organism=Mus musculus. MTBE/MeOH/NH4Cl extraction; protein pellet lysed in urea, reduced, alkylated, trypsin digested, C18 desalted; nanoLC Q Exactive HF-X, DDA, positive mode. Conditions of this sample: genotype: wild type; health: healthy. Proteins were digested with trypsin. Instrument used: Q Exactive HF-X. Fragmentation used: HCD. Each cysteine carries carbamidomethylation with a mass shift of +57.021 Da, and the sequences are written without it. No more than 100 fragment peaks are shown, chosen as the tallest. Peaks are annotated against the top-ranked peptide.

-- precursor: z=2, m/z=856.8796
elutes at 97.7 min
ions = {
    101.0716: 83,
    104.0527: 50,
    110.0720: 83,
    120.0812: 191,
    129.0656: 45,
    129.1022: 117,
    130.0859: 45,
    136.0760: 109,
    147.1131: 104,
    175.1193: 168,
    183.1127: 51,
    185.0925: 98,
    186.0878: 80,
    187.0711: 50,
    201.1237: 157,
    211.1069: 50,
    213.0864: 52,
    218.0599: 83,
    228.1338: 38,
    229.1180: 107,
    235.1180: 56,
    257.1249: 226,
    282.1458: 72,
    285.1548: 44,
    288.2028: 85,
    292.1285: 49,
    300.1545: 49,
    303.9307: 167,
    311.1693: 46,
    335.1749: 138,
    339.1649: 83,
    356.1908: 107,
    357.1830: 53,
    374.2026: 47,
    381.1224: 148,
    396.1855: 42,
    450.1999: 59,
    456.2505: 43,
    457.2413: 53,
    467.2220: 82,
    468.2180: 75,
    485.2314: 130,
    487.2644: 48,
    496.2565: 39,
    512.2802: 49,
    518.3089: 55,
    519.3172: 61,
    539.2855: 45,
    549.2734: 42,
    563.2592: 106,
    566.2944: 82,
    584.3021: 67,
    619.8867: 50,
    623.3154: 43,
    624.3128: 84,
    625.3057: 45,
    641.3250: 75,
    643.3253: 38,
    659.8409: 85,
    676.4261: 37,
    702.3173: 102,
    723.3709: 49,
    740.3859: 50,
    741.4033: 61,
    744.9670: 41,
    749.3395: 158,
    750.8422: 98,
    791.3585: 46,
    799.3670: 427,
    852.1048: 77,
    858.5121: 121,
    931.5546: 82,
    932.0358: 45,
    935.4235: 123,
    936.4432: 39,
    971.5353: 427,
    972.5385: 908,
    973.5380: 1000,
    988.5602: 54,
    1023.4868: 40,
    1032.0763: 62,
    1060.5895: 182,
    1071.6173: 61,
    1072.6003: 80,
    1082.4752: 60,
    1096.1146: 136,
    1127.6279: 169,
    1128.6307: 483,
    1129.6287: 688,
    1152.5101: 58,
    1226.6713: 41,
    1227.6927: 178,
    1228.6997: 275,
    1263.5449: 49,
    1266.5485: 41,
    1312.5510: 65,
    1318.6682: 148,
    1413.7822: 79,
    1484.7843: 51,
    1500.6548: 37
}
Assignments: 104.0527 = immonium M, 110.0720 = immonium H, 120.0812 = immonium F, 129.1022 = y1-H2O+, 130.0859 = y1-NH3+, 147.1131 = y1+, 185.0925 = a2+, 213.0864 = b2+, 282.1458 = a3+, 292.1285 = b3-H2O+, 335.1749 = y3+, 450.1999 = y4+, 702.3173 = y11++, 750.8422 = y12++, 799.3670 = y13++, 1152.5101 = y9+, 1263.5449 = b10+, 1266.5485 = y10+, 1500.6548 = y12+
Likeliest peptide: DPPHNNFFFFDGMK
Assignment confidence: 99%
Modifications: none | Elemental formula: C81H105N19O21S | Error: -0.4 ppm | Cleavages seen: 8 of 13 | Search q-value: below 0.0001 | Neutral mass: 1711.745 Da | Stretches of unproven order: N6-F10, G12-M13
Apparently also in the isolation window: EVAGQVGVPLQDLMVR [z=2] - 175.1193 = y1+, 229.1180 = b2+, 300.1545 = b3+, 485.2314 = b5+, 518.3089 = y4+, 584.3021 = b6+, 641.3250 = b7+, 971.5353 = y8+, 1127.6279 = y10+